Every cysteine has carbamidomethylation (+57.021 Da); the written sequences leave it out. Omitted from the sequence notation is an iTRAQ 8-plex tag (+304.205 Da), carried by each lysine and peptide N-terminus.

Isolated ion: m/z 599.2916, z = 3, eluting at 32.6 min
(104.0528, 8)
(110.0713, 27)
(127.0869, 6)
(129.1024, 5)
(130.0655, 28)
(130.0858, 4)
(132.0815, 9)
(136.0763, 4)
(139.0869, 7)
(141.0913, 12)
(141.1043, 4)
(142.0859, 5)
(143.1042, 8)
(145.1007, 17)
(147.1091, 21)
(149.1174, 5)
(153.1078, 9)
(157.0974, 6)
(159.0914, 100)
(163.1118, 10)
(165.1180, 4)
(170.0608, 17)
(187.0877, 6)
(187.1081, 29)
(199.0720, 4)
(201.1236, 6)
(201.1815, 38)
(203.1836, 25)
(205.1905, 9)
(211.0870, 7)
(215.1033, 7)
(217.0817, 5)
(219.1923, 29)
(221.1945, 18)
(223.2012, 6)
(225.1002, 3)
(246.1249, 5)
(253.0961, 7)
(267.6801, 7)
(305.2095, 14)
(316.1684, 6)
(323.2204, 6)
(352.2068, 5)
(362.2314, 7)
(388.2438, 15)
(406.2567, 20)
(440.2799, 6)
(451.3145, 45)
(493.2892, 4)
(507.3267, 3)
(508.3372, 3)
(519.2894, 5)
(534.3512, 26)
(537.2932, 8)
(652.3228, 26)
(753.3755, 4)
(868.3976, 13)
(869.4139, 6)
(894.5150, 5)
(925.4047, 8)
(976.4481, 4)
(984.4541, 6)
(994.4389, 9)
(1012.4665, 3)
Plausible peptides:
1. TMDTDGSWM[+15.9949]K, fairly high
Formula: C62[13C]14H122N18[15N]2O25S2
Calculated monoisotopic mass: 1794.8742 Da
Error: -11.8 ppm
Explained intensity: 36%
Bond coverage: 7 of 9
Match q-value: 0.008
Observed mass: 1794.853 Da
Fragment assignments:
451.3145  y(1)
406.2567  b(1)
537.2932  b(2)
652.3228  b(3)
753.3755  b(4)
868.3976  b(5)
925.4047  b(6)
534.3512  y(2)-CH4SO
519.2894  b(2)-H2O
994.4389  b(7)-H2O
104.0528  imm. M
159.0914  imm. W
305.2095  whole tag

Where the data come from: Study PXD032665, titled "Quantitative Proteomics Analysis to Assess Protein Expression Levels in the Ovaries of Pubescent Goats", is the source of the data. The sample was taken from Capra hircus. Recorded for this sample: strain: Anhui white goat; material: ovary; itraq mix: prepubertal and pubertal ovaries. Peptides were generated by digestion with trypsin. Which instrument? Q Exactive HF.